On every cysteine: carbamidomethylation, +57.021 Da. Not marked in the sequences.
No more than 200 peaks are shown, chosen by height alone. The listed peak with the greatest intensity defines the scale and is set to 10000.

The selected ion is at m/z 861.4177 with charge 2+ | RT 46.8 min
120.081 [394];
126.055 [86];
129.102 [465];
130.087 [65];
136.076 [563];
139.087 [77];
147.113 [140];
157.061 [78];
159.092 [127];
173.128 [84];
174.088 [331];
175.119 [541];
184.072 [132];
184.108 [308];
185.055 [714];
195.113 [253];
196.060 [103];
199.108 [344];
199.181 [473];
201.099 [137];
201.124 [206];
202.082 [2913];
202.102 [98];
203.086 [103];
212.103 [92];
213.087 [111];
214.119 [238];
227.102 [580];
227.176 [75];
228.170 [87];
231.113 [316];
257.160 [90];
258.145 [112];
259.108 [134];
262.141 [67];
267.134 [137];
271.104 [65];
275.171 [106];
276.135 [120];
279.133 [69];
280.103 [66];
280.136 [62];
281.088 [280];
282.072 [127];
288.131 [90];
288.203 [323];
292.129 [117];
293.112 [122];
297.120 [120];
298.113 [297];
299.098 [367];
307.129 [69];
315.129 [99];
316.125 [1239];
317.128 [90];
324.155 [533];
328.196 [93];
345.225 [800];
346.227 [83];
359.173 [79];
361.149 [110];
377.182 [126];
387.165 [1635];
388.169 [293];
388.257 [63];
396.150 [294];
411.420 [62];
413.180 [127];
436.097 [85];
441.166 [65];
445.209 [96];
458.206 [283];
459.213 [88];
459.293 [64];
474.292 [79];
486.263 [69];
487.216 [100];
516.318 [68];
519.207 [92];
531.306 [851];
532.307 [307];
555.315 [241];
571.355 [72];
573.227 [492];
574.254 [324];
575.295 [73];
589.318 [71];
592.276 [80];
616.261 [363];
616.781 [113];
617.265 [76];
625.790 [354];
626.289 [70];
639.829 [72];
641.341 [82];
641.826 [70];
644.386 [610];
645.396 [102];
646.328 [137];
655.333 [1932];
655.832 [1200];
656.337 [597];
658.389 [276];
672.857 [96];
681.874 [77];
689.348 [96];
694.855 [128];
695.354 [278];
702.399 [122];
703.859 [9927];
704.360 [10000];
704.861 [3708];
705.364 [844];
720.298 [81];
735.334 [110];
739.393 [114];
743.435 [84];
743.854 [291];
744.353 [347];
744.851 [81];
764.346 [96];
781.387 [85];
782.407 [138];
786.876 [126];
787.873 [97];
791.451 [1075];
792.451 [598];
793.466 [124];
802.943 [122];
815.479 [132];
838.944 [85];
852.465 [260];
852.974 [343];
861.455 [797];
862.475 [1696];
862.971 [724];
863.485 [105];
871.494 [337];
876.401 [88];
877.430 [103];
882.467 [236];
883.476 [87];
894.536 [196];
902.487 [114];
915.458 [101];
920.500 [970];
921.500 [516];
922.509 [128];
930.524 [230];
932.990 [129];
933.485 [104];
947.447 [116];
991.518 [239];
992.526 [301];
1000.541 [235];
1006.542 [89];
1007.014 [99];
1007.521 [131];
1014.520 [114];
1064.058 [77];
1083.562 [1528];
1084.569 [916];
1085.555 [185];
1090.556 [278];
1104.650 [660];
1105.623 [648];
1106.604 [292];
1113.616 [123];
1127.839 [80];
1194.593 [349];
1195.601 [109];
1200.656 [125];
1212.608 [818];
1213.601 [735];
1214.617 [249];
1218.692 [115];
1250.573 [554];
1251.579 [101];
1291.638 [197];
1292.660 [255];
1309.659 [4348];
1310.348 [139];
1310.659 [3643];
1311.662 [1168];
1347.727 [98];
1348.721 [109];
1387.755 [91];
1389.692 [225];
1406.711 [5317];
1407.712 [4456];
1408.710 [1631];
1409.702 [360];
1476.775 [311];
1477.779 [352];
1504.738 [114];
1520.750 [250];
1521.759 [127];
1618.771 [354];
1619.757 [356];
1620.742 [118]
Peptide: NSNPPEYEFLWGLR
Match confidence: 0.99
Could also be: none
Elemental formula: C80H112N20O23; Error: -0.0 ppm; Cleavages seen: 12 of 13; Residues the ladder does not order: N1-S2
Identified fragments:
m/z 704.360: y11++ isotope
m/z 703.859: y11++
m/z 1406.711: y11
m/z 1407.712: y11 isotope
m/z 1309.659: y10
m/z 704.861: y11++ 2nd isotope
m/z 1310.659: y10 isotope
m/z 202.082: b2
m/z 655.333: y10++
m/z 1408.710: y11 2nd isotope
m/z 1083.562: y8
m/z 316.125: b3
m/z 655.832: y10++ isotope
m/z 1311.662: y10 2nd isotope
m/z 791.451: y6
m/z 920.500: y7
m/z 1084.569: y8 isotope
m/z 531.306: y4
m/z 705.364: y11++ 3rd isotope
m/z 1212.608: y9
m/z 345.225: y3
m/z 1213.601: y9 isotope
m/z 185.055: b2-NH3
m/z 644.386: y5
m/z 792.451: y6 isotope
m/z 656.337: y10++ 2nd isotope
m/z 227.102: int PE
m/z 136.076: imm Y
m/z 175.119: y1
m/z 324.155: int PPE
m/z 921.500: y7 isotope
m/z 120.081: imm F
m/z 299.098: b3-NH3
m/z 616.261: int PPEYE
m/z 1409.702: y11 3rd isotope
m/z 1194.593: y9-H2O
m/z 199.108: int PE-CO
m/z 174.088: a2
m/z 288.203: y2
m/z 184.108: int NP-CO
m/z 532.307: y4 isotope
m/z 298.113: b3-H2O
m/z 396.150: b4-NH3
m/z 195.113: int PP
m/z 1520.750: y12
m/z 1389.692: y11-NH3
m/z 1291.638: y10-H2O
m/z 646.328: y10-H2O++
m/z 184.072: b2-H2O
m/z 922.509: y7 2nd isotope
m/z 694.855: y11-H2O++
m/z 413.180: b4
m/z 1521.759: y12 isotope
m/z 159.092: imm W
m/z 293.112: int EY
m/z 902.487: y7-H2O
m/z 1195.601: y9-H2O isotope
m/z 203.086: b2 isotope
m/z 487.216: int PPEY
m/z 328.196: y3-NH3
m/z 519.207: int PEYE
m/z 212.103: int NP
m/z 317.128: b3 isotope
m/z 288.131: a3
m/z 346.227: y3 isotope
m/z 617.265: int PPEYE isotope

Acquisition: The sample was prepared from Homo sapiens. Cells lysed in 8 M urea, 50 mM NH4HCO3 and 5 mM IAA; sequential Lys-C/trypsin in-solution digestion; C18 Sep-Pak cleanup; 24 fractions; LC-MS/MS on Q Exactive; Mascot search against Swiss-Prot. Sample conditions: run type: fraction series; strain: MHCC97H; material: cells; health: hepatocellular carcinoma; method: Q Exactive, data-dependent LC-MS/MS; fraction: fraction 10. Fragmentation by HCD.